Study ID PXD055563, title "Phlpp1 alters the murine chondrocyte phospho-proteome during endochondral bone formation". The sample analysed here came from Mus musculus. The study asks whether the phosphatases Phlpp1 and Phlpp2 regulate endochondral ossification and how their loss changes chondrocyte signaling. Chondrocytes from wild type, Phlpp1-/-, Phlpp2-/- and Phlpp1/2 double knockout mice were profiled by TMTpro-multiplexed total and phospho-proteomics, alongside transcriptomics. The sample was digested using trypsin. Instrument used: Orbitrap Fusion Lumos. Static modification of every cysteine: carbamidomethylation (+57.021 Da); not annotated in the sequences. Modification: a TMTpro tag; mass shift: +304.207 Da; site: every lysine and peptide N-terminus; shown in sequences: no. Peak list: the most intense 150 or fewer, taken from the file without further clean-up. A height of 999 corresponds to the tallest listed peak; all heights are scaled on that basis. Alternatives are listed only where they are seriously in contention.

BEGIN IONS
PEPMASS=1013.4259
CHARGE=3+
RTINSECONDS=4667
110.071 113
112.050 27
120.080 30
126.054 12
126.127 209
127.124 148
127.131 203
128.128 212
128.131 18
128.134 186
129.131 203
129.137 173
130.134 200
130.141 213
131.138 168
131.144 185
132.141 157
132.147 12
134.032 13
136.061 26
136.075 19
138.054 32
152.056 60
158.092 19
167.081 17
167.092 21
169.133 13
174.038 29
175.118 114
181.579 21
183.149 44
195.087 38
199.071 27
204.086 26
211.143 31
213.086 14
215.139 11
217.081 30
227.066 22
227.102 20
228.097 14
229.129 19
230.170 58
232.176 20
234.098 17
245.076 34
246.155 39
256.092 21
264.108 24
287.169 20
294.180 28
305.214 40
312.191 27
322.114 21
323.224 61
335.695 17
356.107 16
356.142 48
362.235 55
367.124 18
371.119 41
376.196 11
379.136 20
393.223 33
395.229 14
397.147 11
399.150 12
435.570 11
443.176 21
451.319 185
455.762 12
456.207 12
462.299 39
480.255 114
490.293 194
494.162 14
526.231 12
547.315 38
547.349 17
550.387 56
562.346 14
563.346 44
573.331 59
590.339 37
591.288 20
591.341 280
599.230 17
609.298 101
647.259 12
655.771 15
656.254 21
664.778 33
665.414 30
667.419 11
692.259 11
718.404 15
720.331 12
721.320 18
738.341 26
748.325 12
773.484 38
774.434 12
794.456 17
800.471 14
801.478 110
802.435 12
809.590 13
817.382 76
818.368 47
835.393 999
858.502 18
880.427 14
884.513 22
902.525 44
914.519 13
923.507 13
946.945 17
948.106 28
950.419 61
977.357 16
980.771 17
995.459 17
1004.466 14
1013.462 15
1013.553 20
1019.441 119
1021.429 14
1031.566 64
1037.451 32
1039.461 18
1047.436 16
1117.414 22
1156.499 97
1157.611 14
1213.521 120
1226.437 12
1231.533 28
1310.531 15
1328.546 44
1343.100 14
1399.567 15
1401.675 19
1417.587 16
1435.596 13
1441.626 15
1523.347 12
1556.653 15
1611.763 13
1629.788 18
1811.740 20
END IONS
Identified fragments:
- 175.12: y1 +R
- 246.16: y2 +A
- 393.22: y3 +F
- 480.26: y4 +S
- 609.30: y5 +E
- 738.34: y6 +E
- 835.39: y7 +P
- 950.42: y8 +D
- 1117.41: y9 +S(ph)
- 656.25: y11++ +GH
- 362.24: b1 +G
- 490.29: b2 +Q
- 591.34: b3 +T
- 801.48: b5 +PL
- 902.53: b6 +T
- 1031.57: b7 +E
- 158.09: y1-NH3
- 229.13: y2-NH3
- 376.20: y3-NH3
- 591.29: y5-H2O
- 720.33: y6-H2O
- 721.32: y6-NH3
- 817.38: y7-H2O
- 818.37: y7-NH3
- 1019.44: y9-H3PO4
- 1156.50: y10-H3PO4
- 1213.52: y11-H3PO4
- 1328.55: y12-H3PO4
- 664.78: y12-H3PO4++
- 1441.63: y13-H3PO4
- 1556.65: y14-H3PO4
- 573.33: b3-H2O
- 884.51: b6-H2O
- 1157.61: b9-H3PO4
- 1401.68: b11-H3PO4
- 1629.79: b13-H3PO4
- 462.30: a2
- 563.35: a3
- 773.48: a5
- 980.77: precursor-H3PO4+++
- 167.09: internal-GH-CO
- 183.15: internal-PL-CO
- 195.09: internal-GH
- 199.07: internal-ES-H2O
- 211.14: internal-PL
- 213.09: internal-DP
- 215.14: internal-LT
- 217.08: internal-ES
- 227.07: internal-ED-H2O
- 227.10: internal-PE
- 245.08: internal-ED
- 294.18: internal-TPL-H2O
- 312.19: internal-TPL
- 356.14: internal-PEE
- 443.18: internal-PEES
- 110.07: Imm-H
- 120.08: Imm-F
- 305.21: cleaved tag
- 126.13: reporter ion
- 127.12: reporter ion
- 127.13: reporter ion
- 128.13: reporter ion
- 128.13: reporter ion
- 128.13: reporter ion
- 129.13: reporter ion
- 129.14: reporter ion
- 130.13: reporter ion
- 130.14: reporter ion
- 131.14: reporter ion
- 131.14: reporter ion
- 132.14: reporter ion
- 132.15: reporter ion
Hits:
1) GQTPLTEGS(ph)EDLDGHS(ph)DPEESFAR (confident)
PTMs: phosphorylation on S9 and phosphorylation on S16
Chemical formula: C114[13C]7H187N31[15N]2O54P2
Calculated mass: 3037.2552 Da
Precursor error: +0.2 ppm
Backbone bonds with an ion: 16 of 23
Organism: Mus musculus
Measured neutral mass: 3037.256 Da
Residues whose order the peaks leave open: P4-L5, G8-D13, G14-H15